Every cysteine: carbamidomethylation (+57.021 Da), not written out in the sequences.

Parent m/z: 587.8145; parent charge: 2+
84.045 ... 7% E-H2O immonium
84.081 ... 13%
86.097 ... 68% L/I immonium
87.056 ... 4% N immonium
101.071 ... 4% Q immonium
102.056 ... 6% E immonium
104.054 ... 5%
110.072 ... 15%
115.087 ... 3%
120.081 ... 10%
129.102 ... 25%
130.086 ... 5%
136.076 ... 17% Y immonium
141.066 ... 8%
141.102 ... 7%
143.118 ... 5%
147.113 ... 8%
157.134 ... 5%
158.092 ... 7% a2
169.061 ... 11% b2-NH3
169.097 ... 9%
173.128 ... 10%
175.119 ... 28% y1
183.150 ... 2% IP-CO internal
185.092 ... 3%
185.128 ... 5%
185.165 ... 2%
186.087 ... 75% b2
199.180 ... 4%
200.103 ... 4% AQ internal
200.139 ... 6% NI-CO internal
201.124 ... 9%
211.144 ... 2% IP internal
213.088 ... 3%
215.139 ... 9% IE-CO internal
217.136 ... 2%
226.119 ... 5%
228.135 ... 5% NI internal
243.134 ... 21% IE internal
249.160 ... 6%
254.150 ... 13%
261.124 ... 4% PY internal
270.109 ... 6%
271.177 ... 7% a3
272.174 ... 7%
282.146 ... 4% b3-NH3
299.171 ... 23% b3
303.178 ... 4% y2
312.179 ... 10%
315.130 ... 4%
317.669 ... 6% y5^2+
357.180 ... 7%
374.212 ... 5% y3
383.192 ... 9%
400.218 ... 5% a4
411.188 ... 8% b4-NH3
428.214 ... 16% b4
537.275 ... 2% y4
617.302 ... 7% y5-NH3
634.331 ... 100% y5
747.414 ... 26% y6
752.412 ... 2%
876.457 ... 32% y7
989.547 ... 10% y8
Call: ANIEIPYAQR (confidence 99%)
Modifications: none
Formula: C52H83N15O16
Precursor error: +0.2 ppm
Share of listed intensity explained: 70%
Bonds covered: 8 of 9
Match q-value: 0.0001
Source protein: Mechanosensitive ion channel/cyclic nucleotide-binding domain protein (MXAN_2799, Q1D8K7)
Location: 332-341
Protein's organism: Myxococcus xanthus
Precursor neutral mass: 1173.614 Da
Order not shown by the fragments: A1-N2

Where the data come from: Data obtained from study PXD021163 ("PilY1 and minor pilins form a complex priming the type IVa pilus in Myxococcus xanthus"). Taxon: Myxococcus xanthus DK 1622. The sample: strain: DK1622 derivative. The peptides result from digestion with trypsin. Spectrometer: Q Exactive.